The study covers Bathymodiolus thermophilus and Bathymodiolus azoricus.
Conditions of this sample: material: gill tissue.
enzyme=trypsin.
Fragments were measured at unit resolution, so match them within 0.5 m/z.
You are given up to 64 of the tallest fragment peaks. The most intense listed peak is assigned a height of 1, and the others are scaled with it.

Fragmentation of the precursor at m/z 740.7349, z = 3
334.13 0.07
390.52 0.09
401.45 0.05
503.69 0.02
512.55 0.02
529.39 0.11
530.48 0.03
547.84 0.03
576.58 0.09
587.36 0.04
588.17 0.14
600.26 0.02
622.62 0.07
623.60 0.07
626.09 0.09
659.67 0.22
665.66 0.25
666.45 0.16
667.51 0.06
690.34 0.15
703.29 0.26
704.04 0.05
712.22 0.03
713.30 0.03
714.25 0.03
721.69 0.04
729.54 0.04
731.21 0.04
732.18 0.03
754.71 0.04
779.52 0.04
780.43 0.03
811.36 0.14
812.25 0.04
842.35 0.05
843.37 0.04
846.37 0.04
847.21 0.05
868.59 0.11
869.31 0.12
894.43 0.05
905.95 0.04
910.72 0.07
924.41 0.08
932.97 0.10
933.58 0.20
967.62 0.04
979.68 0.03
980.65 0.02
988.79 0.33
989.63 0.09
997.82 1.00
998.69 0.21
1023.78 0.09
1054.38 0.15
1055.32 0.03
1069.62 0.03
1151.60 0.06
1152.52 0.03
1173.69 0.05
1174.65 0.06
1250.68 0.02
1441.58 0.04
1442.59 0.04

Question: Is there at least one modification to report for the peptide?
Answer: The answer is no.

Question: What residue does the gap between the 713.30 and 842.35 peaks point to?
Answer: Observed difference: 129.05. Matching residue: glutamate (E). Residue mass: 129.04.

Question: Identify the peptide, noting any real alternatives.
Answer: ILEEDLEKVGAEDIHQLLR
Confidence: 0.99

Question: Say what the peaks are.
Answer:
- y6++, 390.52
- y3+, 401.45
- y4+, 529.39
- y4+ isotope, 530.48
- y9++, 547.84
- y10++, 576.58
- b5+, 600.26
- y11++, 626.09
- y17+++, 665.66
- y12++, 690.34
- y18+++, 703.29
- b6+, 713.30
- b13++, 721.69
- y13++, 754.71
- y6+, 779.52
- y14++, 811.36
- b7+, 842.35
- b15++, 846.37
- y15++, 868.59
- y7+, 894.43
- b16++, 910.72
- y16-H2O++ or y16-NH3++, 924.41
- y16++, 932.97
- y17-H2O++, 988.79
- y17++, 997.82
- b18++ or y8+, 1023.78
- y18++, 1054.38
- b9+, 1069.62
- y10+, 1151.60
- y10+ isotope, 1152.52
- y11+, 1250.68
- b13+, 1441.58
- b13+ isotope, 1442.59

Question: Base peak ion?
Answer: The ion y17++ gives the peak at m/z 997.82; it corresponds to the last 17 residues (EEDLEKVGAEDIHQLLR), charge 2+.

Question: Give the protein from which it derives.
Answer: AprA (aprA, A8JZM1, Bathymodiolus azoricus), residues 533 to 551.

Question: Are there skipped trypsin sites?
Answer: Uncut after K8; total 1.